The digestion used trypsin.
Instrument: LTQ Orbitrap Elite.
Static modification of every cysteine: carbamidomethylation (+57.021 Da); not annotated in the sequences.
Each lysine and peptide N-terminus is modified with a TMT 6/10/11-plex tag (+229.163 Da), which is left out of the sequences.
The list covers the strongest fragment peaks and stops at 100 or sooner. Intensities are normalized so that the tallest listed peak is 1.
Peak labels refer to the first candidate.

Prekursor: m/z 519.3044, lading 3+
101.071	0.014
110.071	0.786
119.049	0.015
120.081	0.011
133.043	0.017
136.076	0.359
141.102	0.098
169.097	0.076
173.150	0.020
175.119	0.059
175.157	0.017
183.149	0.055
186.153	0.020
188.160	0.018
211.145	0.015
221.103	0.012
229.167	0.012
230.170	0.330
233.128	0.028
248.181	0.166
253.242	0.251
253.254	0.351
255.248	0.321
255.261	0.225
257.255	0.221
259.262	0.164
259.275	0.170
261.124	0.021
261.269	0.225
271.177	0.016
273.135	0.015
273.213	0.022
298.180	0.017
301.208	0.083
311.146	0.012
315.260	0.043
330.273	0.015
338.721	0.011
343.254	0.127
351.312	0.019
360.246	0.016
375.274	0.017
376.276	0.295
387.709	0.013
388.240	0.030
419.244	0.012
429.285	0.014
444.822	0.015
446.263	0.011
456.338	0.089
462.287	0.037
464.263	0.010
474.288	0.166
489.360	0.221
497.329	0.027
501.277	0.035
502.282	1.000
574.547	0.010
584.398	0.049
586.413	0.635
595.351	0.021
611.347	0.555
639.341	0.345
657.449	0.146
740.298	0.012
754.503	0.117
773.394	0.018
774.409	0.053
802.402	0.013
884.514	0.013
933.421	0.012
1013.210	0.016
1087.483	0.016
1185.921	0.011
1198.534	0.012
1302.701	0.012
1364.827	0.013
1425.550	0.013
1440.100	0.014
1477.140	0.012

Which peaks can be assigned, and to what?
immonium H = 110.071 | immonium Y = 136.076 | internal-PA-CO = 141.102 | internal-PA = 169.097 | internal-PL-CO = 183.149 | internal-PL = 211.145 | intact tag = 230.170 | internal-YP-CO = 233.128 | internal-YP = 261.124 | a1 = 273.213 | b1 = 301.208 | a2 = 360.246 | y1 = 376.276 | b2 = 388.240 | a4 = 474.288 | y2 = 489.360 | b4 = 502.282 | y3 = 586.413 | a5 = 611.347 | b5 = 639.341 | y4 = 657.449 | y5 = 754.503 | a6 = 774.409 | b6 = 802.402

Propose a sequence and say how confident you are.
ASGGHYPAPLK (99%)

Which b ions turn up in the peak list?
b1, b2, b4, b5 and b6.

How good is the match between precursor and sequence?
The mass error is -0.7 ppm, as the calculated m/z is 519.3047.